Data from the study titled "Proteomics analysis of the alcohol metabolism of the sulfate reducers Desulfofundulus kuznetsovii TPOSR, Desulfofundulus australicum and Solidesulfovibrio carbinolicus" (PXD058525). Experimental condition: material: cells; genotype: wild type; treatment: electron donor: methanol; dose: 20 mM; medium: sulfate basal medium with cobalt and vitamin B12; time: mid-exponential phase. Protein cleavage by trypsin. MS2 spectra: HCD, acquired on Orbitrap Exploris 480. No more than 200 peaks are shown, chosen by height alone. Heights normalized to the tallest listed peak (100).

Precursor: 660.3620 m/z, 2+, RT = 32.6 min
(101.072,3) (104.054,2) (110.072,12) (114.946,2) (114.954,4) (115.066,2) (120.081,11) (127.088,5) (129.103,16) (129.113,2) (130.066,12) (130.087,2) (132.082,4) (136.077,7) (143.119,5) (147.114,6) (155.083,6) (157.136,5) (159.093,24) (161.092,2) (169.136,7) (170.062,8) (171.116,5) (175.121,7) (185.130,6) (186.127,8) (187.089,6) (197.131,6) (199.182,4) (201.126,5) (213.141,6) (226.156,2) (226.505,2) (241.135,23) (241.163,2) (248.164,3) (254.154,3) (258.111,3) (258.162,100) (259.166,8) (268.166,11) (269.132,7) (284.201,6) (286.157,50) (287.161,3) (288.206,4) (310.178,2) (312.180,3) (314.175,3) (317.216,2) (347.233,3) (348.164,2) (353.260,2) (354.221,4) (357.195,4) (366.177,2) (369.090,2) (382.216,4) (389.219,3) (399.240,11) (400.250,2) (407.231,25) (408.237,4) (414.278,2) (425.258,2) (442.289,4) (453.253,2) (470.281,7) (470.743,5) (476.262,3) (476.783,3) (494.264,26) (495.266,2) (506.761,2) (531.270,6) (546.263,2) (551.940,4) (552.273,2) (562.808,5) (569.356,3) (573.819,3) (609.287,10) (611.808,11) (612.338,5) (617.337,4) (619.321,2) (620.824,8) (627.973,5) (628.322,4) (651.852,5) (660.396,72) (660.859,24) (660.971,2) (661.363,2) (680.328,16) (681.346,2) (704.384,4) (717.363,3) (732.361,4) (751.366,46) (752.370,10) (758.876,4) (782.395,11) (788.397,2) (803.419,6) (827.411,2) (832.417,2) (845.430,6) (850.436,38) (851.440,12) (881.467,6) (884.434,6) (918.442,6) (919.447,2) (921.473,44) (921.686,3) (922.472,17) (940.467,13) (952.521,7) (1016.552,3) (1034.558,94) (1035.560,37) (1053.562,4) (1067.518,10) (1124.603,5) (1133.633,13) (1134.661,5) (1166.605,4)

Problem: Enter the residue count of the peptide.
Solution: Residue count: 12.

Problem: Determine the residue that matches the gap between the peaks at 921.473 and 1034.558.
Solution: The peaks are 113.085 apart, matching leucine or isoleucine (L/I) with residue mass 113.084.

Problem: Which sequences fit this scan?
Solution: WVLAVAADSPYK
Certainty: very likely

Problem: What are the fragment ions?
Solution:
258.162	a2
1034.558	y10
286.157	b2
751.366	y7
921.473	y9
850.436	y8
1035.560	y10 13C
494.264	y4
407.231	y3
159.093	imm. W
922.472	y9 13C
129.103	y1-H2O
680.328	y6
1133.633	y11
851.440	y8 13C
399.240	b3
609.287	y5
752.370	y7 13C
259.166	a2 13C
136.077	imm. Y
470.281	b4
147.114	y1
185.130	internal LA
284.201	internal VLA
171.116	internal AV
157.136	internal LA-CO
143.119	internal AV-CO
408.237	y3 13C
1016.552	y10-H2O
389.219	y3-H2O
287.161	b2 13C
258.111	internal AAD
130.087	y1-NH3
495.266	y4 13C
310.178	y2

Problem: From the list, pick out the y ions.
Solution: y1, y2, y3, y4, y5, y6, y7, y8, y9, y10 and y11.